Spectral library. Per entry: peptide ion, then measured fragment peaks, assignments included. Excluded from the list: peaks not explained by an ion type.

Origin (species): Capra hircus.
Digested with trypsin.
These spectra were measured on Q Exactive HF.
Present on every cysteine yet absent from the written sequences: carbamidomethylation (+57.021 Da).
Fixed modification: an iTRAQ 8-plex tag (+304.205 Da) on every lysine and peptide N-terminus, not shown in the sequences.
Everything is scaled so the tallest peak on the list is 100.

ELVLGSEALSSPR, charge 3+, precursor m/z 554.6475
102.0553	22	imm. E
112.0867	5	imm. R-NH3
175.1190	23	y1
255.1461	35	y2-NH3
272.1717	10	y2
359.2044	14	y3
434.2512	84	b1
446.2343	38	y4
519.3431	15	a2
547.3353	100	b2
559.3203	32	y5
618.4073	11	a3
630.3583	37	y6
646.4046	72	b3
816.5025	7	b5
903.4496	29	y9
1016.5347	9	y10
Confidence: near certain, 99%

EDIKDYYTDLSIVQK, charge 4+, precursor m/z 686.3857
101.0714	11	imm. Q
136.0757	62	imm. Y
173.1281	9	int LS-CO
185.1650	10	int IV-CO
201.1234	11	int LS
213.1608	7	int IV
228.1346	16	int VQ
305.2085	24	intact tag
434.2500	18	b1
451.3132	100	y1
547.8306	25	b4++
549.2770	44	b2
562.3480	36	y2-NH3
579.3749	38	y2
605.3459	99	b5++
662.3661	13	b3
678.4427	32	y3
768.4107	22	b7++
809.9327	9	b8-H2O++
867.4462	8	b9-H2O++
876.4476	82	b9++
932.9915	11	b10++
967.5056	38	b11-H2O++
976.5031	8	b11++
Confidence: near certain, 99%

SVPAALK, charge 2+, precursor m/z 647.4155
240.1339	26	int PAA
305.2083	28	intact tag
353.2190	9	int PAAL
364.2452	11	a1
392.2407	100	b1
451.3145	76	y1
463.3146	27	a2
473.3005	23	b2-H2O
491.3087	45	b2
564.4017	30	y2
635.4404	14	y3
659.3942	15	b4
702.4436	8	a5
706.4697	10	y4
730.4365	19	b5
803.5245	59	y5
843.5220	8	b6
Confidence: near certain, 99%

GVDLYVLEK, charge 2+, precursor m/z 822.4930
136.0756	39	imm. Y
305.2087	44	intact tag
362.2309	69	b1
433.3053	12	a2
451.3159	61	y1
461.2975	19	b2
576.3262	100	b3
580.3554	13	y2
689.4097	61	b4
824.4788	25	a5
852.4733	65	b5
951.5439	44	b6
1193.6589	12	b8
Confidence: near certain, 99%

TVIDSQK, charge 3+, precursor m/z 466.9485
101.0708	18	imm. Q
305.2085	20	intact tag
406.2557	85	b1
433.3050	6	y1-H2O
451.3137	70	y1
477.3295	23	a2
487.3137	39	b2-H2O
505.3241	100	b2
561.3596	5	y2-H2O
562.3460	23	y2-NH3
579.3741	6	y2
618.4093	14	b3
666.4053	11	y3
733.4348	19	b4
781.4324	8	y4
Confidence: near certain, 99%

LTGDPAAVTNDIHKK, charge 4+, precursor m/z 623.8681
110.0712	23	imm. H
143.1186	3	int AV-CO
169.0972	13	int PA
171.1130	3	int AV
201.1236	3	int VT
240.1346	12	int PAA
274.1037	11	int TGD
305.2076	16	intact tag
331.1236	8	int TND
340.8951	5	y3+++
390.2969	5	a1
418.2926	34	b1
442.3095	11	y2++
451.3138	24	y1
510.8382	19	y3++
519.3378	6	b2
567.3844	10	y4++
576.3611	8	b3
673.3803	5	b4-H2O
681.9116	6	y6++
691.3885	100	b4
732.4391	12	y7++
781.9742	4	y8++
788.4352	3	b5
817.4888	5	y9++
831.4835	4	prec+++
859.4787	17	b6
883.6111	6	y2
930.5160	17	b7
1020.6697	4	y3
1029.5861	3	b8
Confidence: near certain, 99%